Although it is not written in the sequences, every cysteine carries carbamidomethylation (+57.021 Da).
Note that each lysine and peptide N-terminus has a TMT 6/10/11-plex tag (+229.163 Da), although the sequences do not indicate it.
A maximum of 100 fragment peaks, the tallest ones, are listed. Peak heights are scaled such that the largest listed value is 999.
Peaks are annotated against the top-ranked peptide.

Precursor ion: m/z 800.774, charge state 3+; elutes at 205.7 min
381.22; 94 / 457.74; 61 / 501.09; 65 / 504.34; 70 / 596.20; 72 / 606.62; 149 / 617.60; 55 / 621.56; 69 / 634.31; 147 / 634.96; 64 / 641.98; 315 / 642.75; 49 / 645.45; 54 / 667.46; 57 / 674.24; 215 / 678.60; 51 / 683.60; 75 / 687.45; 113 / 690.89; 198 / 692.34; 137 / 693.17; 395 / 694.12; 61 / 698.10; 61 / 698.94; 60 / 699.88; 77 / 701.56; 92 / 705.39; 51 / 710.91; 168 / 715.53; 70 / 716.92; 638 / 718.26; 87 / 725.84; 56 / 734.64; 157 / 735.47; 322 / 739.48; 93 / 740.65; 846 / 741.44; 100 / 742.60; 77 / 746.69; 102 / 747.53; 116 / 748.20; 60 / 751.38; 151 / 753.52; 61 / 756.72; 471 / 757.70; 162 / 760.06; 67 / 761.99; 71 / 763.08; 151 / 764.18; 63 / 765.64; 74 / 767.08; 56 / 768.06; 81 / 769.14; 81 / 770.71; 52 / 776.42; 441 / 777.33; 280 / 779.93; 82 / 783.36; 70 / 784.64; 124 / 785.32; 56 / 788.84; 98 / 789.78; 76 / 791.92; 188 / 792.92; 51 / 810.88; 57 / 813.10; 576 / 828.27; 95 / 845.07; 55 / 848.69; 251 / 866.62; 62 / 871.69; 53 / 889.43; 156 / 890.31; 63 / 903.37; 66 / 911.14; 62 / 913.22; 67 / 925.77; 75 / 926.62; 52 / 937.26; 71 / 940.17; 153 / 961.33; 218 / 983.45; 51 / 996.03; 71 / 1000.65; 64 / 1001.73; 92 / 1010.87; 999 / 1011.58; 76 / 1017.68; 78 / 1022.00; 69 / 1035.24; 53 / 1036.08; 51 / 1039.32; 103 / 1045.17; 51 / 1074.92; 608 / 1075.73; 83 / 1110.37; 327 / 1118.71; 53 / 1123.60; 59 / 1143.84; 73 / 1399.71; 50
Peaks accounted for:
ion	m/z
y4	381.22
b9²⁺	606.62
b10²⁺	641.98
b11²⁺	692.34
b12-H2O²⁺	747.53
b12²⁺	756.72
y8	776.42
y8 M+1	777.33
b13²⁺	813.10
y9	889.43
y9 M+1	890.31
b15²⁺	925.77
b16²⁺	961.33
b7 or b17-H2O²⁺	1001.73
b17²⁺	1010.87
y10	1017.68
b18²⁺	1039.32
b19²⁺	1074.92
b20²⁺	1110.37
y11	1118.71
y14	1399.71
Top candidate: HFVTISSPLATQIPQAVGAAY (confident)
Modified residues: only the fixed ones | Share of listed intensity explained: 39% | Bond coverage: 12 of 20 | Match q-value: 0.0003 | Source protein: 2-oxoisovalerate dehydrogenase subunit alpha, mitochondrial (Bckdha, P11960) | Species: Rattus norvegicus | Peptide ends: one end was not made by the enzyme | Residues the ladder does not order: H1-S7, P8-L9, P14-Q15

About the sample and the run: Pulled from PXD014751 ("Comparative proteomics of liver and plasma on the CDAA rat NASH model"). The sample was obtained from Rattus norvegicus. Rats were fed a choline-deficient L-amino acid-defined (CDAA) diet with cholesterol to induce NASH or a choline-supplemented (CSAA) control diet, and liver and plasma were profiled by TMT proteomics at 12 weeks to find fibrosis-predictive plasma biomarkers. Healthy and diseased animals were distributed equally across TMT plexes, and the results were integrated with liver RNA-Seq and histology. Sample conditions: strain: Han Wistar (RjHan:WI); time: 12 weeks on diet; diet: CDAA and CSAA animals mixed in one TMT plex. Digestion was done with trypsin. Setup: Orbitrap Fusion Lumos, CID. Low-resolution MS/MS; allow 0.5 m/z on fragment masses.